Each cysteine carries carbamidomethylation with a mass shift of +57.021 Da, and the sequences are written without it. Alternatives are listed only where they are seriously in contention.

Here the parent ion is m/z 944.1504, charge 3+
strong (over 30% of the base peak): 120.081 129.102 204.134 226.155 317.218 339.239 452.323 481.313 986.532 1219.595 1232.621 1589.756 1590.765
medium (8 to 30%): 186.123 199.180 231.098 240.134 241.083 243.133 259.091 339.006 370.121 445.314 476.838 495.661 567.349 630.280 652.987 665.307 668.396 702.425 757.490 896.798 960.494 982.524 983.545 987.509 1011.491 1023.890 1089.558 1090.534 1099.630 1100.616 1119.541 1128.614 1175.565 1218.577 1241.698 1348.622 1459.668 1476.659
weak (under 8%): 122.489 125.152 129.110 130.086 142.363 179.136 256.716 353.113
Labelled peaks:
204.13: y(2)
317.22: y(3)
445.31: y(4)
702.43: y(6)
960.49: y(8)
1089.56: y(9)
1218.58: y(10)
1476.66: y(12)
1589.76: y(13)
1175.57: y(21)^2
896.80: y(24)^3
240.13: b(3)
481.31: b(5)
1128.61: b(12)
1241.70: b(13)
129.10: y(1)-H2O
130.09: y(1)-NH3
186.12: y(2)-H2O
665.31: y(11)-H2O^2
1459.67: y(12)-NH3
1100.62: a(12)
339.24: PKI internal
452.32: PKII internal
567.35: PKIID internal
668.40: PKIIDT internal
120.08: F immonium
1590.77: y(13) iso1
Proposed sequence: AAPKIIDTGGGFILEEEEEEEQKIGK (90%)
Explained intensity: 58%

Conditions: Sample source (organism): Homo sapiens. Digestion protease: trypsin. Frag. method: HCD.